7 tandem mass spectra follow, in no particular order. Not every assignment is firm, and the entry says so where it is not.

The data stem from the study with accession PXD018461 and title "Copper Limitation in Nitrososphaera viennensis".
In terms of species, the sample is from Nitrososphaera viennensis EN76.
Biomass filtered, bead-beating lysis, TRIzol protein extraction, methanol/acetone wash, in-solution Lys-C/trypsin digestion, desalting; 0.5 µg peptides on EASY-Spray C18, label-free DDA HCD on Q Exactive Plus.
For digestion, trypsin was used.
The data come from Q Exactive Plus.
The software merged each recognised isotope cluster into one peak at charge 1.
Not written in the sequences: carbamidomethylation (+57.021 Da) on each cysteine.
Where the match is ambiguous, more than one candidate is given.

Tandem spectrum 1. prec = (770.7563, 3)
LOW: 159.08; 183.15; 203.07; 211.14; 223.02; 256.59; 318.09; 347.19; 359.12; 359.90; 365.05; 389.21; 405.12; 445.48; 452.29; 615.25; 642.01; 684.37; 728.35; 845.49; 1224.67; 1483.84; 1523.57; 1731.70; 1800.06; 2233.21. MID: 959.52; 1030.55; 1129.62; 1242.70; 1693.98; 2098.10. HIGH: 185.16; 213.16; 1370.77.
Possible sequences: {"LVSDDSPLLGAIVADAAKQVAEK": 0.90}
Modifications: none
Precursor mass error: -0.3 ppm
Share of listed intensity explained: 87%
Measured neutral mass: 2309.247 Da
Peak annotations: 183.15 (int(PL-CO)) | 185.16 (a2) | 203.07 (int(SD)) | 211.14 (int(PL)) | 213.16 (b2) | 318.09 (int(SDD)) | 347.19 (y3) | 405.12 (int(SDDS)) | 452.29 (int(PLLGA)) | 959.52 (y9) | 1030.55 (y10) | 1129.62 (y11) | 1242.70 (y12) | 1370.77 (y14) | 1483.84 (y15) | 1693.98 (y17) | 2098.10 (y21)

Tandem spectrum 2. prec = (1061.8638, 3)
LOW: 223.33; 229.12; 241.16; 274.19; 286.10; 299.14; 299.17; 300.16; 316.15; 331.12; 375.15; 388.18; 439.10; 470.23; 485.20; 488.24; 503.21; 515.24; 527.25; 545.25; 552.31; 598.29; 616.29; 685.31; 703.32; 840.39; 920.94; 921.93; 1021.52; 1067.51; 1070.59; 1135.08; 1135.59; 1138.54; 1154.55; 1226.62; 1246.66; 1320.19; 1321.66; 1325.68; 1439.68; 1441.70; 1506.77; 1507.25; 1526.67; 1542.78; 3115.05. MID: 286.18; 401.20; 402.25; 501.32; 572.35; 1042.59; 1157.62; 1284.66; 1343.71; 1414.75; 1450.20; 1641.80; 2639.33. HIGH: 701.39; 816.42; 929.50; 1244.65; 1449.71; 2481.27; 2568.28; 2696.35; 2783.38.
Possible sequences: {"TAIDSGASPDEVRQDVQAVSDLLDEAVQVR": 0.99}
Modifications: none
Precursor mass error: +0.1 ppm
Share of listed intensity explained: 85%
Measured neutral mass: 3182.570 Da
Peak annotations: 229.12 (int(ID)) | 274.19 (y2) | 286.18 (b3) | 299.17 (int(VQA)) | 300.16 (int(AID)) | 316.15 (int(IDS)) | 331.12 (int(DSGA)) | 401.20 (b4) | 402.25 (y3) | 470.23 (b5-H2O) | 488.24 (b5) | 501.32 (y4) | 527.25 (b6-H2O) | 545.25 (b6) | 572.35 (y5) | 598.29 (b7-H2O) | 616.29 (b7) | 685.31 (b8-H2O) | 701.39 (y6) | 703.32 (b8) | 816.42 (y7) | 920.94 (b18++) | 929.50 (y8) | 1042.59 (y9) | 1070.59 (y19++) | 1135.08 (y20++) | 1157.62 (y10) | 1226.62 (y11-H2O) | 1244.65 (y11) | 1284.66 (y23++) | 1320.19 (y24++) | 1325.68 (y12-H2O) | 1343.71 (y12) | 1414.75 (y13) | 1449.71 (y27++) | 2481.27 (y22) | 2568.28 (y23) | 2639.33 (y24) | 2696.35 (y25) | 2783.38 (y26)

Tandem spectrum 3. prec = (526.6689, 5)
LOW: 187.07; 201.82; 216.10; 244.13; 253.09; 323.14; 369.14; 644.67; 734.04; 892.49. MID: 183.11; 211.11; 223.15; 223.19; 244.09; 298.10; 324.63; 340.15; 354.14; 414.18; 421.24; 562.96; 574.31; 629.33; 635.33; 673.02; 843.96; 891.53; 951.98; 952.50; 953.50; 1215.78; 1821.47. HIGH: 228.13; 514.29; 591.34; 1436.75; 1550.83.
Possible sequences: {"LNEGEAITDHIDFFSVHLPYRR": 0.90}
Modifications: none
Precursor mass error: -0.1 ppm
Share of listed intensity explained: 54%
Measured neutral mass: 2628.308 Da
Peak annotations: 187.07 (int(EG)) | 211.11 (b2-NH3) | 216.10 (int(NE-CO)) | 228.13 (b2) | 244.09 (int(NE)) | 253.09 (int(DH)) | 340.15 (b3-NH3) | 354.14 (int(TDH)) | 421.24 (y6++) | 514.29 (y8++) | 562.96 (y13+++) | 574.31 (y4-NH3) | 591.34 (y4) | 843.96 (y13++) | 951.98 (y15++) | 1436.75 (y11)

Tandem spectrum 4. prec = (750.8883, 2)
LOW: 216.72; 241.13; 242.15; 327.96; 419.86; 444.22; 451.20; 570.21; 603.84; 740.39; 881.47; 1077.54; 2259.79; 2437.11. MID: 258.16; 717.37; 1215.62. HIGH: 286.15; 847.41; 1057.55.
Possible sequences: {"VWGTPLPIWSCGK": 0.90}
Modifications: only the fixed ones
Precursor mass error: +1.7 ppm
Share of listed intensity explained: 78%
Measured neutral mass: 1499.762 Da
Peak annotations: 258.16 (a2) | 286.15 (b2) | 444.22 (b4) | 451.20 (y4) | 847.41 (y7) | 1057.55 (y9) | 1215.62 (y11)

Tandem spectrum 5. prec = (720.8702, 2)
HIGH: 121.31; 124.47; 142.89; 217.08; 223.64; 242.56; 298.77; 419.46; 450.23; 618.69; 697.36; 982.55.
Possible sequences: {"SEELASTYSVARK": 0.60, "something unlisted": 0.40}
Measured neutral mass: 1439.726 Da
Peak annotations: 217.08 (b2) | 982.55 (y9)

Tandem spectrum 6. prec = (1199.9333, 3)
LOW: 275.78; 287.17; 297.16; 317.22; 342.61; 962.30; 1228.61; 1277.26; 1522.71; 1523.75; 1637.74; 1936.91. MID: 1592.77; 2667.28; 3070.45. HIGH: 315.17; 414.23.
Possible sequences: {"NSLVITTTTPDIYNKWLDYMGIKNYEVYDK": 0.60, "something unlisted": 0.40}
Measured neutral mass: 3596.778 Da
Peak annotations: 287.17 (a3) | 297.16 (b3-H2O) | 315.17 (b3) | 414.23 (b4) | 1228.61 (y10) | 1522.71 (y12) | 1592.77 (y26++) | 1637.74 (y13) | 1936.91 (y15) | 2667.28 (y21)

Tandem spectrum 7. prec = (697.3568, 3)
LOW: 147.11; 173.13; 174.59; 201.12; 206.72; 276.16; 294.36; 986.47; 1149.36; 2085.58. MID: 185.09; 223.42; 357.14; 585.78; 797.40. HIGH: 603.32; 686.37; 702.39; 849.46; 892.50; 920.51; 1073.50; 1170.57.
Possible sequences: {"FRLADVFAPSGDQPEAIEK": 0.99}
Modifications: none
Precursor mass error: +0.3 ppm
Share of listed intensity explained: 91%
Measured neutral mass: 2089.049 Da
Peak annotations: 147.11 (y1) | 185.09 (int(PS)) | 276.16 (y2) | 357.14 (int(PSGD)) | 585.78 (y11++) | 603.32 (b5) | 686.37 (y6) | 702.39 (b6) | 797.40 (y7-NH3) | 849.46 (b7) | 892.50 (a8) | 920.51 (b8) | 986.47 (y9) | 1073.50 (y10) | 1170.57 (y11)